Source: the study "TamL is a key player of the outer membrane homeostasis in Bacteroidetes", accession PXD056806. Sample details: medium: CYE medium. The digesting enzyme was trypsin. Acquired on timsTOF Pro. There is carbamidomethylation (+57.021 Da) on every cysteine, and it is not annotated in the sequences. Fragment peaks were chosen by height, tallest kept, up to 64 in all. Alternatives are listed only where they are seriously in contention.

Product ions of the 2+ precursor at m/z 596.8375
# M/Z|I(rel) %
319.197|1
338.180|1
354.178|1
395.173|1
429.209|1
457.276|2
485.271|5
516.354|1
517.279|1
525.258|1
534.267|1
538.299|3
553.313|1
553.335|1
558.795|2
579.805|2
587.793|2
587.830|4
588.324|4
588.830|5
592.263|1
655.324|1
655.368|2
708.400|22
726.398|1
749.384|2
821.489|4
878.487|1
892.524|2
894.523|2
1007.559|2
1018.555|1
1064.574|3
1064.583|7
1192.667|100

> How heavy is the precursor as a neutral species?
Result 1191.660 Da; calc: (m/z − 1.00728) × 2.

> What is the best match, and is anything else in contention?
1) KGDAIGLSYLR | almost certain

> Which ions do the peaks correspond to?
b4-H2O at 354.178, a5 at 457.276, b5 at 485.271, b6-NH3 at 525.258, y4 at 538.299, precursor-H2O++ at 587.830, precursor-NH3++ at 588.324, precursor-NH3++ isotope at 588.830, b7 at 655.368, y6 at 708.400, y7 at 821.489, y8 at 892.524, y9 at 1007.559, b10 at 1018.555, y10 at 1064.574, precursor at 1192.667

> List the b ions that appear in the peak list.
b5, b7 and b10.

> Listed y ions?
y4, y6, y7, y8, y9 and y10.

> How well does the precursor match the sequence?
Using the theoretical m/z of 596.8379, one obtains an error of -0.6 ppm.

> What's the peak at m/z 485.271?
m/z 485.271, ion b5, the first 5 residues (KGDAI), charge 1+.